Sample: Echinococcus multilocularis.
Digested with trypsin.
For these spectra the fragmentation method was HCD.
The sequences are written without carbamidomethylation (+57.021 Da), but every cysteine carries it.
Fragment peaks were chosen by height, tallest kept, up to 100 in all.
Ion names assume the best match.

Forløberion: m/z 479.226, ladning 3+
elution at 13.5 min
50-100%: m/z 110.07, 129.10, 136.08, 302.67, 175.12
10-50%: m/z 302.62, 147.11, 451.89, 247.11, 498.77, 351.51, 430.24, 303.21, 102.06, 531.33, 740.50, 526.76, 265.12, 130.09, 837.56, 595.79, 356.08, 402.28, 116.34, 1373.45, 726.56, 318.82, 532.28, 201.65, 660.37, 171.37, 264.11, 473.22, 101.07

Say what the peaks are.
ion	m/z
Q immonium	101.07
a1	102.06
H immonium	110.07
Y immonium	136.08
y1	175.12
y3^2	201.65
a2	265.12
y2	303.21
y7^2	430.24
precursor-H2O^3	473.22
y8^2	498.77
y4	531.33
y5	660.37

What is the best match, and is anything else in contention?
EYM[+15.9949]HAQEEVKR (confidence 99%)

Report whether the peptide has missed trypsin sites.
1 skipped, after K10.

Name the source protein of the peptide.
26S proteasome regulatory subunit 6B (EmuJ_000223000, A0A087W186), residues 68 to 78.

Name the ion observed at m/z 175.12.
That peak, m/z 175.12, is y1: the last residue (R), charge 1+.